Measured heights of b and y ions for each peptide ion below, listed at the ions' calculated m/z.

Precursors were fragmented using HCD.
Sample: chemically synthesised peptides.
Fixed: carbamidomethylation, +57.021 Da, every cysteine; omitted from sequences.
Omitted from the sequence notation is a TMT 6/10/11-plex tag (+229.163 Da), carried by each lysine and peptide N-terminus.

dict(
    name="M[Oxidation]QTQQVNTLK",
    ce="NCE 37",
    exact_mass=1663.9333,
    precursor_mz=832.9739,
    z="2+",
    mz_array=np.array([376.276,377.206,489.360,505.264,590.407,606.312,704.450,734.370,803.519,862.429,931.577,961.497,1059.636,1075.540,1160.684,1176.588,1288.742]),
    intensity_array=np.array([9999,1800,3798,900,3401,800,6699,800,3798,1200,2500,700,2500,400,1899,300,1500]),
    label=["y1","b1","y2","b2","y3","b3","y4","b4","y5","b5","y6","b6","y7","b7","y8","b8","y9"]
)

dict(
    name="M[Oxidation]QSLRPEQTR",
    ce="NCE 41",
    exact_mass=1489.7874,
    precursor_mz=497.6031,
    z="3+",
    mz_array=np.array([175.119,276.167,315.664,377.206,393.714,404.225,450.257,493.773,505.264,533.268,557.802,592.296,630.321,705.380]),
    intensity_array=np.array([2500,300,1000,200,200,1600,1300,1000,500,1100,1999,400,9999,200]),
    label=["y1","y2","y5(2+)","b1","y6(2+)","y3","y7(2+)","y8(2+)","b2","y4","y9(2+)","b3","y5","b4"]
)

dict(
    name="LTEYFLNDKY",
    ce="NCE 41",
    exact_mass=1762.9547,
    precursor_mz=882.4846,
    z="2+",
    mz_array=np.array([343.254,444.302,539.339,573.345,654.366,736.408,768.409,881.493,883.476,996.560,1028.561,1110.603,1191.625,1225.630,1320.667,1421.715]),
    intensity_array=np.array([6201,3701,9101,9999,1700,6899,2500,1700,4299,1200,1300,600,900,1600,300,500]),
    label=["b1","b2","y2","b3","y3","b4","y4","y5","b5","b6","y6","b7","y7","b8","y8","y9"]
)

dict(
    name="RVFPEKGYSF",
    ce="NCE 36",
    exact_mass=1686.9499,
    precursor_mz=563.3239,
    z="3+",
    mz_array=np.array([166.086,193.639,243.174,253.118,316.708,365.234,386.271,429.755,485.340,528.782,608.384,632.408,636.895,718.427,761.943,830.461,858.503,959.504,1056.556,1302.693]),
    intensity_array=np.array([9999,3601,1100,8300,2600,1700,2600,3601,900,1000,3401,2900,7797,5297,1300,5000,4299,1400,5297,900]),
    label=["y1","b1(2+)","b2(2+)","y2","b3(2+)","b4(2+)","b1","b5(2+)","b2","y7(2+)","b6(2+)","b3","b7(2+)","b8(2+)","b9(2+)","y5","b5","y6","y7","y9"]
)

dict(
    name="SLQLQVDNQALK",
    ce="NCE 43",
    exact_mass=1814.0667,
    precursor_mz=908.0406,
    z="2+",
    mz_array=np.array([317.202,376.276,430.286,489.360,558.345,560.397,671.429,688.456,799.488,802.498,898.556,917.525,1013.583,1016.594,1127.626,1144.652,1255.684,1257.736,1326.721]),
    intensity_array=np.array([9999,7201,6401,2900,9799,1999,3401,1500,3000,1000,600,600,1000,400,700,500,300,200,100]),
    label=["b1","y1","b2","y2","b3","y3","b4","y4","b5","y5","b6","y6","b7","y7","b8","y8","b9","y9","b10"]
)